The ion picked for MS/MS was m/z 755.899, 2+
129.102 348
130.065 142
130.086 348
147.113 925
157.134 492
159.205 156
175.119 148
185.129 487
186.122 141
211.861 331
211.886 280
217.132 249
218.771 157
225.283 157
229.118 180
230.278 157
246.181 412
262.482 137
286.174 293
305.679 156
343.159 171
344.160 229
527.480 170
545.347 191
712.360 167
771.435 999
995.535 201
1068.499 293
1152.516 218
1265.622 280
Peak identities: 147.113: y1, 246.181: y2, 545.347: y4, 771.435: y6, 995.535: y8, 185.129: b2, 286.174: b3, 1152.516: b10, 1265.622: b11, 129.102: y1-H2O, 130.086: y1-NH3, 157.134: a2
Possible sequences:
- LATETSHPEWLVK | near certain
Formula: C69H107N17O21; Theoretical neutral mass: 1509.7827 Da; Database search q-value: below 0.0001; Protein: Probable ribosomal RNA small subunit methyltransferase B (rsmB, P94464); Species: Bacillus subtilis; Precursor neutral mass: 1509.783 Da; Order not shown by the fragments: L1-A2, E4-T5, S6-H7, P8-E9

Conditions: Source species: Bacillus subtilis subsp. subtilis str. 168. The sample was digested using trypsin. The instrument in this experiment was Q Exactive.